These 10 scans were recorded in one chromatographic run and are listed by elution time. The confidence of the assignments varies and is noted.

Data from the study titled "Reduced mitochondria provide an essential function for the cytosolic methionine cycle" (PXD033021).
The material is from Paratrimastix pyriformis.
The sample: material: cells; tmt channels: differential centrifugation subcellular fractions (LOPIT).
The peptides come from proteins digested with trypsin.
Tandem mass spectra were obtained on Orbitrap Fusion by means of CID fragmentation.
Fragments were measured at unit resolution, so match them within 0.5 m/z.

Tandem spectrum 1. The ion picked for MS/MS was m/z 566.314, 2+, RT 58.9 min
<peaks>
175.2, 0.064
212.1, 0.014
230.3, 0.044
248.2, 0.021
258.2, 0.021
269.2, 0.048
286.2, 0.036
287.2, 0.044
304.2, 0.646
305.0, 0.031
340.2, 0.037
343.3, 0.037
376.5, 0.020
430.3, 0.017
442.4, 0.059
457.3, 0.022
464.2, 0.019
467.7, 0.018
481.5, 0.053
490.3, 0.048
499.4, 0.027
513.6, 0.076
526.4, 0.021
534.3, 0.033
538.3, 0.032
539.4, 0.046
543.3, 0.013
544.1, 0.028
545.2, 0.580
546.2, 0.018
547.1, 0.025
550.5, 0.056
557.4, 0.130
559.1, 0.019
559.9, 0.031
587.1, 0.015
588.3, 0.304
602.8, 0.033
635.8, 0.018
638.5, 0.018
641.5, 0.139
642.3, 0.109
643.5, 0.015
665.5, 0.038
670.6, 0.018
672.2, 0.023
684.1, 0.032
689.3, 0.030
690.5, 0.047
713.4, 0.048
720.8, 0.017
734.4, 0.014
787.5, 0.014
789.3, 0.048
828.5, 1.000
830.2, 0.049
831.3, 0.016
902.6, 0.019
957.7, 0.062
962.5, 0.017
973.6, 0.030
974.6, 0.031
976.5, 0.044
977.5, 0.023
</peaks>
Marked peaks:
- y1, 175.2
- y2-H2O, 286.2
- y2-NH3, 287.2
- y2, 304.2
- b1, 343.3
- b2, 442.4
- y4, 490.3
- b3, 513.6
- prec-H2O^2, 557.4
- y6, 690.5
- b5, 713.4
- y7, 789.3
- b6, 828.5
- b7, 957.7
Matches:
  [+229.1629]-LVAEADER | 0.95
Elemental formula: C45[13C]4H83N12[15N]O17 | Share of listed intensity explained: 50% | Bonds covered: 7 of 7 | Protein's organism: Paratrimastix pyriformis | Residues whose order the peaks leave open: none

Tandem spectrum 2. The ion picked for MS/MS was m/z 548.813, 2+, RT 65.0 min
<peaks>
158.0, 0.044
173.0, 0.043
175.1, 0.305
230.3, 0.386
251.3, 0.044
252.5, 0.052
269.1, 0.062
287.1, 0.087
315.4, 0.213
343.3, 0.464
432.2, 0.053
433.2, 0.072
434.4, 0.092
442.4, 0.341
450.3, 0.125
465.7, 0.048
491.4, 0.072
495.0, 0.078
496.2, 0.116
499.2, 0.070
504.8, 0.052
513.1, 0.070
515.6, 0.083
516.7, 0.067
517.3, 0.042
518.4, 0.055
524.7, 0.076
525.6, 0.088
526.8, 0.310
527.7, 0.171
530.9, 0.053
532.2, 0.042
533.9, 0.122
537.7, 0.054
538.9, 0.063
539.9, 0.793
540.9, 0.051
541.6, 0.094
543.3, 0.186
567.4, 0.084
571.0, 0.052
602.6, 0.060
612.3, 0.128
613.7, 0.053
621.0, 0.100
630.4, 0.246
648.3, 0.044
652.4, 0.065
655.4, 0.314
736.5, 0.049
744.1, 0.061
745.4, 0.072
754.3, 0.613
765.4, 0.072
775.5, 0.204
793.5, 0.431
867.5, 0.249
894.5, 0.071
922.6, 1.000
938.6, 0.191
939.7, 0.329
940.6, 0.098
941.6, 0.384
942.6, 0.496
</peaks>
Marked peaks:
- y1, 175.1
- y2-NH3, 287.1
- a1, 315.4
- b1, 343.3
- b2, 442.4
- y3-NH3, 450.3
- prec-H2O^2, 539.9
- b3, 543.3
- b4, 630.4
- y5, 655.4
- y6, 754.3
- b5-H2O, 775.5
- b5, 793.5
- b6, 922.6
Matches:
  [+229.1629]-LVTSYER | 0.90
Elemental formula: C46[13C]4H82N11[15N]O15 | Share of listed intensity explained: 50% | Bonds covered: 6 of 6 | Protein's organism: Paratrimastix pyriformis | Residues whose order the peaks leave open: none

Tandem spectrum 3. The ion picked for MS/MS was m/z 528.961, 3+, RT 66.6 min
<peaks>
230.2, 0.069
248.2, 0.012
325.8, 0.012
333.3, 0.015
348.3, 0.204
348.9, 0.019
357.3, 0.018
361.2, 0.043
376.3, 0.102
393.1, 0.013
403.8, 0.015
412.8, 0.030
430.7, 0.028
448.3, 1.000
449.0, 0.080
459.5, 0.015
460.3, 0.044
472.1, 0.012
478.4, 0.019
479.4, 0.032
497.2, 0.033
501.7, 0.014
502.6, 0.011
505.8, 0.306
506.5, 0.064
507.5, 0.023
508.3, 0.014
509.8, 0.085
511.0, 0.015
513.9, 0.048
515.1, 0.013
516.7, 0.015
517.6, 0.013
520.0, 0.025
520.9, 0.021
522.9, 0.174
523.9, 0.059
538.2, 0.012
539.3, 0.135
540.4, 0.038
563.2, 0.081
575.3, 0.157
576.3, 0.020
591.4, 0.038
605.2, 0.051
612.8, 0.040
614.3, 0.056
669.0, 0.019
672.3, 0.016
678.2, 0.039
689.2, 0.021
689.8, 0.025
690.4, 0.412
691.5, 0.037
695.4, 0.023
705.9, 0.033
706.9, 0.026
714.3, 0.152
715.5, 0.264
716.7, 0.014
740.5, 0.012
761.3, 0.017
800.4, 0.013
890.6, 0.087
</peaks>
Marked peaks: none
Matches: unassigned

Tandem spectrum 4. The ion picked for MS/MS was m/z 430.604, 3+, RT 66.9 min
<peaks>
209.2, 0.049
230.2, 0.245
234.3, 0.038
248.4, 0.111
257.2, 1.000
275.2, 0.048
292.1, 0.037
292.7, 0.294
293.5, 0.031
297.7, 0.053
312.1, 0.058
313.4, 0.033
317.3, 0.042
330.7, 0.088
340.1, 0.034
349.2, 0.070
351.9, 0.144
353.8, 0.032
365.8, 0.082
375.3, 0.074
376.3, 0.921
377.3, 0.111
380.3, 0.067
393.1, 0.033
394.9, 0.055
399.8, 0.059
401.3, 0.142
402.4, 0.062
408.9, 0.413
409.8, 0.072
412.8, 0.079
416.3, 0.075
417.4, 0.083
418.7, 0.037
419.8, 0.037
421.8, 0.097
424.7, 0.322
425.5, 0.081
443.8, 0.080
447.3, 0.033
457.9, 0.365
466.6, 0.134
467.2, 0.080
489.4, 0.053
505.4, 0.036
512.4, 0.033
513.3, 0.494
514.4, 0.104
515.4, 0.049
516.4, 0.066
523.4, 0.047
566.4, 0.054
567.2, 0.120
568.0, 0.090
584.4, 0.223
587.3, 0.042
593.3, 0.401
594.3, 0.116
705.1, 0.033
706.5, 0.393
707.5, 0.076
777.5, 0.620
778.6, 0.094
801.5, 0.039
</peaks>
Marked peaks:
- y2^2, 257.2
- y3^2, 292.7
- b1, 317.3
- y4^2, 349.2
- y1, 376.3
- y1 13C, 377.3
- prec-H2O^3, 424.7
- b6^2, 457.9
- y2, 513.3
- y2 13C, 514.4
- y3-H2O, 566.4
- y3, 584.4
- b3, 593.3
- b3 13C, 594.3
- b4, 706.5
- b4 13C, 707.5
- b5, 777.5
- b5 13C, 778.6
Matches:
  [+229.1629]-SLYLAHK[+229.1629] | 0.80

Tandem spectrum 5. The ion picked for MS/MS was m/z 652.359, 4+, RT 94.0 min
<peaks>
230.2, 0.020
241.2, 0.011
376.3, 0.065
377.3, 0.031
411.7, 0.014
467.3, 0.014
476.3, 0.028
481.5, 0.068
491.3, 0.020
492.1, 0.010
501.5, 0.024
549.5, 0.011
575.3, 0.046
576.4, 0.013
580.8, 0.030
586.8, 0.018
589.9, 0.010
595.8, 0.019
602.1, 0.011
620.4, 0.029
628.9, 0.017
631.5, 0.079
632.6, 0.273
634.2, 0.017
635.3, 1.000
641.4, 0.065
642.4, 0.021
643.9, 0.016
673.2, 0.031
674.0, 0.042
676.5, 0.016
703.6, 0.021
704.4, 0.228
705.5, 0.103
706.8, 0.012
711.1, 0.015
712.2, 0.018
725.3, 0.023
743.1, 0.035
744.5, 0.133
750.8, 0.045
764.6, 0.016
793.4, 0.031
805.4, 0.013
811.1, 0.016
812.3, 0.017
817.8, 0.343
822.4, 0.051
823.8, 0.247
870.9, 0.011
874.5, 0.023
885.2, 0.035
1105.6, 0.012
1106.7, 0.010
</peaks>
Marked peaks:
- y1, 376.3
- b2, 476.3
- b6^2, 481.5
- y2, 491.3
- b3, 575.3
- b3 13C, 576.4
- y8^2, 631.5
- y14^3, 635.3
- b10^2, 673.2
- b4, 704.4
- b4 13C, 705.5
- y4, 725.3
- b17^3 or y17^3, 744.5
- y5, 822.4
- y12^2, 823.8
Matches:
  [+229.1629]-FVVETRPTADRPWPAYDK[+229.1629] | 0.99
Elemental formula: C115[13C]8H186N28[15N]2O32 | Share of listed intensity explained: 61% | Bonds covered: 9 of 17 | Protein's organism: Paratrimastix pyriformis | Residues whose order the peaks leave open: F1-V2, T5-R6, P7-D10, R11-W13, A15-Y16

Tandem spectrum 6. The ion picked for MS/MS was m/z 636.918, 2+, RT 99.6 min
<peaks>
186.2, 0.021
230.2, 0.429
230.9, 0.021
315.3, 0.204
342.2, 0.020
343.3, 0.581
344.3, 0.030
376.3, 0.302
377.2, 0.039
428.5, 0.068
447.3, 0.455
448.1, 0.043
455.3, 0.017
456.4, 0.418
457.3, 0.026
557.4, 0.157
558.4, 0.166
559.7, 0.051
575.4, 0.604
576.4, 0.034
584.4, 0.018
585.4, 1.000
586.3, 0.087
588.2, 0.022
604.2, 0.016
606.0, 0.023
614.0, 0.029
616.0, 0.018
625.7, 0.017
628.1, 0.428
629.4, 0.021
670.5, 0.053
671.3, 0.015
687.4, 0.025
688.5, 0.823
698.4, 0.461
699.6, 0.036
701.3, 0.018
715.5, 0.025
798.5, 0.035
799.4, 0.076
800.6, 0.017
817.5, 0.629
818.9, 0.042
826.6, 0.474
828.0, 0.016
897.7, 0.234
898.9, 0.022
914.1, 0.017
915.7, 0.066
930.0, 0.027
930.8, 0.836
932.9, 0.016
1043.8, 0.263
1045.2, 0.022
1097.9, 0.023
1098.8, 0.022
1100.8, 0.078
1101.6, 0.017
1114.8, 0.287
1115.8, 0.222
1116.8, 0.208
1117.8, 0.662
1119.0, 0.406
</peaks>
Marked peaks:
- a1, 315.3
- b1, 343.3
- y1, 376.3
- y1 13C, 377.2
- a2, 428.5
- y2, 447.3
- b2, 456.4
- b2 13C, 457.3
- y3-H2O or a3, 557.4
- y3-NH3, 558.4
- y3, 575.4
- y3 13C, 576.4
- b3, 585.4
- b3 13C, 586.3
- prec-H2O^2, 628.1
- y4, 688.5
- b4, 698.4
- a5, 798.5
- y5-H2O, 799.4
- y5, 817.5
- b5, 826.6
- b6, 897.7
- y6, 930.8
Matches:
  [+229.1629]-LLEIQAK[+229.1629] | 0.80
  [+229.1629]-ILELQAK[+229.1629] | 0.15

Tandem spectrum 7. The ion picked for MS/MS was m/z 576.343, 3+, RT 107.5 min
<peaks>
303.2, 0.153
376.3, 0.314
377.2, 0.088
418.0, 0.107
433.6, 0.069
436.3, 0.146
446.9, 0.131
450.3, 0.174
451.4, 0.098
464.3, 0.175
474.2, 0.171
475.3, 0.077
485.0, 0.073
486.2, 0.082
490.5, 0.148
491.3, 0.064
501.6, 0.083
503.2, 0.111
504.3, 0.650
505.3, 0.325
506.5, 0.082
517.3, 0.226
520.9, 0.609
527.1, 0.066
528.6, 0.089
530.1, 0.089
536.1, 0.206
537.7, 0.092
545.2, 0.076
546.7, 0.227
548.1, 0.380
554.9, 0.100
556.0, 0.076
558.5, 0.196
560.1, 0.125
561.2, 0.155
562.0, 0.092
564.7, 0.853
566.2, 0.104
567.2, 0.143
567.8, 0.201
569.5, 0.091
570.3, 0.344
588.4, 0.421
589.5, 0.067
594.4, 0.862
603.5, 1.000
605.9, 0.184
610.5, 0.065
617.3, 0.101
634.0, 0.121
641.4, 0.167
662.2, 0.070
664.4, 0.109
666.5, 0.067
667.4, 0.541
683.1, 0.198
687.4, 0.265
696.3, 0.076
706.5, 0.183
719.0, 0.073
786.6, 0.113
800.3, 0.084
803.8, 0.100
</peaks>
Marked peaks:
- y9^2, 436.3
- b8^2, 464.3
- y5, 517.3
- b9^2, 520.9
- y6, 588.4
- y6 13C, 589.5
- y13^2, 594.4
- b11^2, 605.9
- b4-NH3, 610.5
- b12^2, 641.4
- y7, 687.4
Matches:
  [+229.1629]-RPGSAASALVAALTGR | 0.65

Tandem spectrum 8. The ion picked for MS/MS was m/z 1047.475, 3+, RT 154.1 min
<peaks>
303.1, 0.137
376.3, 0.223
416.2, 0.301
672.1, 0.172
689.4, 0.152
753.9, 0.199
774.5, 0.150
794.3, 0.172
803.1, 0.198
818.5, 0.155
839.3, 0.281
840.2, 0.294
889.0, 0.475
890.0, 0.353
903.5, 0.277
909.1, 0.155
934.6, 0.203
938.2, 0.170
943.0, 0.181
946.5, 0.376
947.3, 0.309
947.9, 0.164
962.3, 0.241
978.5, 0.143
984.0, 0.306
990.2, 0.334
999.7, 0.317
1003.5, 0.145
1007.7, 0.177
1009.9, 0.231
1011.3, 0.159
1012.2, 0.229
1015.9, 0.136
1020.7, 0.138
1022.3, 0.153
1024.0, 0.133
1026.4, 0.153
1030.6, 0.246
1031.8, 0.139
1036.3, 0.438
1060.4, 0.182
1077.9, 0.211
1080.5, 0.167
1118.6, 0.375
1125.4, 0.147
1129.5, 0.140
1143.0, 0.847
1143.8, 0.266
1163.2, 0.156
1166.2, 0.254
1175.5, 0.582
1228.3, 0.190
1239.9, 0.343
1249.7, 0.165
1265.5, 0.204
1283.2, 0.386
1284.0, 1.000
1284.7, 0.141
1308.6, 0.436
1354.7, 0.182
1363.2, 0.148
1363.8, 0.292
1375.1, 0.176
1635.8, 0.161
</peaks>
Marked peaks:
- b2, 303.1
- y1, 376.3
- b3, 416.2
- y4, 689.4
- y12^2, 803.1
- b14^2, 818.5
- y14^2, 889.0
- y15^2, 946.5
- y24^3, 990.2
- y16^2 or b8-H2O, 1003.5
- y17^2, 1060.4
- y19-H2O^2, 1166.2
- y19^2, 1175.5
- y20^2, 1239.9
- y21^2, 1283.2
- y22^2, 1363.2
Matches:
  [+42.0106]-MEIC[+57.0215]SENDDLDGDVSNFVMTHAEIK[+229.1629] | 0.99
Elemental formula: C128[13C]4H207N32[15N]O49S3 | Share of listed intensity explained: 27% | Bonds covered: 13 of 24 | Residues whose order the peaks leave open: N7-D8, D9-L10, G12-D13, S15-H21, A22-I24

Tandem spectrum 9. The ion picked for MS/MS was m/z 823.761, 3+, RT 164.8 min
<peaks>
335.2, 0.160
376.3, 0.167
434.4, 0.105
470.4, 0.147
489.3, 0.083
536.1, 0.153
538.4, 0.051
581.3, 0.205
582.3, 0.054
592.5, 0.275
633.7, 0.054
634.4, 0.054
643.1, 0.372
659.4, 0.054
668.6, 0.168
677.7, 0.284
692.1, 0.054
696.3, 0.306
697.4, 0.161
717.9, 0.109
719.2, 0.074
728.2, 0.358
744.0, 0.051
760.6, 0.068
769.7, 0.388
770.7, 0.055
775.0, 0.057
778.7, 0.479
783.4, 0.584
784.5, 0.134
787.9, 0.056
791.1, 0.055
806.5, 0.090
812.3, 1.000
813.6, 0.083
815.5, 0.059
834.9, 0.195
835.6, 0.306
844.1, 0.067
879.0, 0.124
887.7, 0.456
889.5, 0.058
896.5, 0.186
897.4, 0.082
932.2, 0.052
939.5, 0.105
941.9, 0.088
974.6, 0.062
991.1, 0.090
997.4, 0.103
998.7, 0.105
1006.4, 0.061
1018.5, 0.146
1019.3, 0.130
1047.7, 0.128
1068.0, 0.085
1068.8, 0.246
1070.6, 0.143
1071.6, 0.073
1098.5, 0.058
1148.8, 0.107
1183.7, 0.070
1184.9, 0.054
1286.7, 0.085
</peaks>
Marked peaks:
- y2, 335.2
- y3, 434.4
- b7^2, 470.4
- y4, 581.3
- y4 13C, 582.3
- b10^2, 643.1
- b11-H2O^2, 677.7
- y5, 696.3
- y5 13C, 697.4
- b12-H2O^2, 728.2
- b13-H2O^2, 778.7
- y6, 783.4
- y6 13C, 784.5
- b14^2, 844.1
- b15^2, 887.7
- y7, 896.5
- y7 13C, 897.4
- b7, 939.5
- y8, 997.4
- b17^2, 1018.5
- b18^2, 1068.0
- b8, 1070.6
- b8 13C, 1071.6
- y9, 1098.5
- b9, 1183.7
- b9 13C, 1184.9
- y11, 1286.7
Matches:
  [+229.1629]-TPETPIAMITSTTLSDFVC[+57.0215]R | 0.99
Elemental formula: C104[13C]4H178N25[15N]O35S2 | Share of listed intensity explained: 50% | Bonds covered: 12 of 19 | Protein's organism: Paratrimastix pyriformis | Residues whose order the peaks leave open: T1-A7, C19-R20

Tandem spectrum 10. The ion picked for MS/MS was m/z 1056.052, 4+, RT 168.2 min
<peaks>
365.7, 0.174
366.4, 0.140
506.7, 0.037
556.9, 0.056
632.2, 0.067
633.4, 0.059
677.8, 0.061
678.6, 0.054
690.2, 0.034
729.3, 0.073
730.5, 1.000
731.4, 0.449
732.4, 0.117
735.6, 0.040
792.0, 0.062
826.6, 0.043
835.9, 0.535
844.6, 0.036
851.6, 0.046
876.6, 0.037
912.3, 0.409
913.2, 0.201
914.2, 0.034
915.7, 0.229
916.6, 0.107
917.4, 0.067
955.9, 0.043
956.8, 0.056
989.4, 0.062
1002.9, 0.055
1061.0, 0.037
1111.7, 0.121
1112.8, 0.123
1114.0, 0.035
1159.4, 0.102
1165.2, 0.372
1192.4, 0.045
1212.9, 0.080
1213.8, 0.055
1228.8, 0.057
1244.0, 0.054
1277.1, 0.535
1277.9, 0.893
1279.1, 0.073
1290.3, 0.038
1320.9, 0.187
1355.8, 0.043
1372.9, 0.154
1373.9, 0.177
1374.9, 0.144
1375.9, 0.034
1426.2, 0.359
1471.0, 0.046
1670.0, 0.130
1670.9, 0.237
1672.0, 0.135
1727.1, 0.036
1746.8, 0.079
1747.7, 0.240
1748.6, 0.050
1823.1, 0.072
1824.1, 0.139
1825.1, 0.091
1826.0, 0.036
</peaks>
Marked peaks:
- y4^2, 365.7
- y4, 730.5
- y4 13C, 731.4
- b11^2, 735.6
- b5-H2O, 826.6
- b5, 844.6
- b6, 915.7
- b6 13C, 916.6
- b8, 1111.7
- b9, 1212.9
- b9 13C, 1213.8
- y21^2, 1277.1
- b10, 1372.9
- b13, 1670.0
Matches:
  [+229.1629]-VWLDTAPVTC[+57.0215]PLSPPSAPIATVTSFNYYNVPPC[+57.0215]K[+229.1629] | 0.60